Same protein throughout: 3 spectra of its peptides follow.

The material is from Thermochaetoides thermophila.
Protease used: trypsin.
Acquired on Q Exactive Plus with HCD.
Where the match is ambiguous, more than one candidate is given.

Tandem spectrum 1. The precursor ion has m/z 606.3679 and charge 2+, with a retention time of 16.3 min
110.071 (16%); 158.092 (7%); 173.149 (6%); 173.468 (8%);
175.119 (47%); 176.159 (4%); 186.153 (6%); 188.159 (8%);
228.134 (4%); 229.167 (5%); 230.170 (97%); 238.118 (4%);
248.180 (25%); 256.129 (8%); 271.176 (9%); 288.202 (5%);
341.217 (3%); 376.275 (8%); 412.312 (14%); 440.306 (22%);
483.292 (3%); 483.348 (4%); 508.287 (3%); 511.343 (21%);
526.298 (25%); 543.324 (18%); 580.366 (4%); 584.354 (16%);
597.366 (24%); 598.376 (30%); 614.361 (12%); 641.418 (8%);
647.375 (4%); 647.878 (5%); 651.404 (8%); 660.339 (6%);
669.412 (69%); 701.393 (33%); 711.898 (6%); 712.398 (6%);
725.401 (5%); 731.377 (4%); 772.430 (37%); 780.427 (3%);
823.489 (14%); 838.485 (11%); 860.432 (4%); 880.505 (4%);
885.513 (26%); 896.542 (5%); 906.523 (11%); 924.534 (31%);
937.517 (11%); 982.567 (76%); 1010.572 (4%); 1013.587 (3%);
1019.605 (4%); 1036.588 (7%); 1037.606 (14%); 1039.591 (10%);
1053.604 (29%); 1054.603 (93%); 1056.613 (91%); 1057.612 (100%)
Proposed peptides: {"(tmt)-PLASAPGTIR": "99%"}
Fragment matches:
* 230.170 = whole tag
* 669.412 = b5+
* 175.119 = y1+
* 772.430 = y8+
* 701.393 = y7+
* 924.534 = b8+
* 598.376 = b4+
* 885.513 = y9+
* 526.298 = y5-NH3+
* 597.366 = precursor-H2O++
* 440.306 = b2+
* 511.343 = b3+
* 543.324 = y5+
* 412.312 = a2+
* 823.489 = b7+
* 614.361 = y6+
* 906.523 = b8-H2O+
* 271.176 = y2-NH3+
* 651.404 = b5-H2O+
* 256.129 = int. SAP
* 641.418 = a5+
* 158.092 = y1-NH3+
* 896.542 = a8+
* 288.202 = y2+
* 1019.605 = b9-H2O+
* 238.118 = int. SAP-H2O
* 483.348 = a3+
* 580.366 = b4-H2O+

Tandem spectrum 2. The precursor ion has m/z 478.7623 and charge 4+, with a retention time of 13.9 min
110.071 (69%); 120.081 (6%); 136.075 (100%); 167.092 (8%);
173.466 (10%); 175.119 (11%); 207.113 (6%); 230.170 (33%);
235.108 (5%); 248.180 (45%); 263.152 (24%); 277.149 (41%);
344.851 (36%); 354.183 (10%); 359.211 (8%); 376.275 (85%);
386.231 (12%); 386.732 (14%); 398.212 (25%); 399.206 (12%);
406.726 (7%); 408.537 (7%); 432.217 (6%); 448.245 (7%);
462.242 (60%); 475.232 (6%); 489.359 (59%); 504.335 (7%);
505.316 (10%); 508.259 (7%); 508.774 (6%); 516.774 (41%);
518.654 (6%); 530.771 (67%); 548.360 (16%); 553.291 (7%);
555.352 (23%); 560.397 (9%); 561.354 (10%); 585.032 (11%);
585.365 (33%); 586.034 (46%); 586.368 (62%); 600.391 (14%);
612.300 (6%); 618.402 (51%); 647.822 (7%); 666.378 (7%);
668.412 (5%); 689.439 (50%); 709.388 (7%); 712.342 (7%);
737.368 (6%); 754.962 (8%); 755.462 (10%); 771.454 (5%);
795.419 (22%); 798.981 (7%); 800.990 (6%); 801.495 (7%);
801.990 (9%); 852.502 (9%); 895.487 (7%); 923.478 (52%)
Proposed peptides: {"(tmt)-EH(cam)LEQHYAELK(tmt)": "85%"}
Fragment matches:
* 136.075 = imm(Y)
* 376.275 = y1+
* 110.071 = imm(H)
* 530.771 = b6++
* 462.242 = b5++
* 489.359 = y2+
* 923.478 = b5+
* 618.402 = y3+
* 689.439 = y4+
* 277.149 = b2++
* 230.170 = whole tag
* 398.212 = b4++
* 795.419 = b4+
* 600.391 = y3-H2O+
* 354.183 = b6+++
* 852.502 = y5+
* 359.211 = b1+
* 408.537 = b7+++
* 647.822 = b8++
* 895.487 = a5+
* 712.342 = b9++
* 666.378 = b3+
* 553.291 = b2+
* 475.232 = b9+++
* 432.217 = b8+++
* 207.113 = int. YA-CO
* 612.300 = b7++
* 235.108 = int. YA

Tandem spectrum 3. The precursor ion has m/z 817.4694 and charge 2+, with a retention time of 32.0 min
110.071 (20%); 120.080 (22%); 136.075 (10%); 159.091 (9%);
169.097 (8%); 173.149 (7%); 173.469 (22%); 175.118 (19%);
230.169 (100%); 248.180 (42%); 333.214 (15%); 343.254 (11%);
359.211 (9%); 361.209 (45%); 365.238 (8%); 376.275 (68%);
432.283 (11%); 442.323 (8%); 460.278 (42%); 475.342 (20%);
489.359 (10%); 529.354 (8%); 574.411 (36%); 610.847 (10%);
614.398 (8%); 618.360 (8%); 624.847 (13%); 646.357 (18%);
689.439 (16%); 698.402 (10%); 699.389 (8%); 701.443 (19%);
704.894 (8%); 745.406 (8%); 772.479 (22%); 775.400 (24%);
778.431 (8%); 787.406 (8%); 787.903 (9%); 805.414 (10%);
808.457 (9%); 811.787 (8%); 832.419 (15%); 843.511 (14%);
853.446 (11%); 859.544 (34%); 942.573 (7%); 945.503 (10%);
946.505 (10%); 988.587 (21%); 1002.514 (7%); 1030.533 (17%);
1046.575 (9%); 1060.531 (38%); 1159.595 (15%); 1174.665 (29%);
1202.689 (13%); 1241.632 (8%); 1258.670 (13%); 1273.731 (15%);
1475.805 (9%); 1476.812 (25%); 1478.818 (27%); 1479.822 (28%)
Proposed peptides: {"(tmt)-MVWEGLDVVK(tmt)": "99%"}
Fragment matches:
* 230.169 = whole tag
* 376.275 = y1+
* 361.209 = b1+
* 460.278 = b2+
* 1060.531 = b7+
* 574.411 = y3+
* 859.544 = y6+
* 1174.665 = y8+
* 775.400 = b4+
* 988.587 = y7+
* 475.342 = y2+
* 646.357 = b3+
* 689.439 = y4+
* 333.214 = a1+
* 1159.595 = b8+
* 832.419 = b5+
* 1273.731 = y9+
* 1258.670 = b9+
* 432.283 = a2+
* 946.505 = b6+ 13C
* 945.503 = b6+
* 159.091 = imm(W)
* 618.360 = a3+

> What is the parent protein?
Nucleoside diphosphate kinase (CTHT_0064950, G0SG41, Chaetomium thermophilum).

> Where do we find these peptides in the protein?
EHLEQHYAELK (46-56), MVWEGLDVVK (76-85), PLASAPGTIR (96-105).

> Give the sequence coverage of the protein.
In residues: 31 of 152, or 20%.